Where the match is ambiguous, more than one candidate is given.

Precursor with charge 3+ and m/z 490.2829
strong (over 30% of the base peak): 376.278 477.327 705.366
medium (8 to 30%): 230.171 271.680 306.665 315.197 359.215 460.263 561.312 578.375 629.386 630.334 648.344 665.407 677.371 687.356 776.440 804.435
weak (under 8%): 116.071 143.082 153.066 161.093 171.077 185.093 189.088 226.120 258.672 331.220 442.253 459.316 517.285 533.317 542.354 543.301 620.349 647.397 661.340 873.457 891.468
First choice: [TMT6plex]-ETTSGVSTTK[TMT6plex] 99%
Modifications: a TMT 6/10/11-plex tag on the N-terminus and a TMT 6/10/11-plex tag on K10 | Calculated monoisotopic mass: 1467.8186 Da | Error: +5.6 ppm | Bonds covered: 9 of 9 | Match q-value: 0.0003 | Protein: Putative cell wall binding repeat 2-containing protein (Dhaf_4483, B8FWI6) | Residues: 484-493 | Taxon: Desulfitobacterium hafniense | Precursor neutral mass: 1467.827 Da | Peptide ends: one end was not made by the enzyme
Fragment annotation: 161.093 is TS-CO internal, 171.077 is TS-H2O internal, 189.088 is TS internal, 230.171 is cleaved tag, 331.220 is a1, 359.215 is b1, 376.278 is y1, 442.253 is b2-H2O, 459.316 is y2-H2O, 460.263 is b2, 477.327 is y2, 533.317 is a3, 543.301 is b3-H2O, 561.312 is b3, 578.375 is y3, 620.349 is a4, 630.334 is b4-H2O, 647.397 is y4-H2O, 648.344 is b4, 665.407 is y4, 677.371 is a5, 687.356 is b5-H2O, 705.366 is b5, 776.440 is a6, 804.435 is b6, 873.457 is b7-H2O, 891.468 is b7

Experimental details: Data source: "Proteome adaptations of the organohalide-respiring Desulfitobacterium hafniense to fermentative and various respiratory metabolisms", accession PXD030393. Taxon: Desulfitobacterium hafniense DCB-2. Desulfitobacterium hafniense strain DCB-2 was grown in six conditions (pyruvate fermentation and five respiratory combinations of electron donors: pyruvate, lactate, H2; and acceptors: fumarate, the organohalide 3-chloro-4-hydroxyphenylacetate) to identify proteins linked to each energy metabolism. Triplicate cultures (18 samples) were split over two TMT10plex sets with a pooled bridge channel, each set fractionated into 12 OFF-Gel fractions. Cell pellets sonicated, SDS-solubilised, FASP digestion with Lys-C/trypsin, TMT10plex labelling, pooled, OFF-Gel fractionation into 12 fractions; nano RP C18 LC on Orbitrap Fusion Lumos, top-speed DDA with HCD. Sample details: strain: DCB-2; material: cells; extract: OFF-Gel peptide fraction; fraction: 06. The digesting enzyme was trypsin. Instrument: Orbitrap Fusion Lumos (fragmentation by HCD).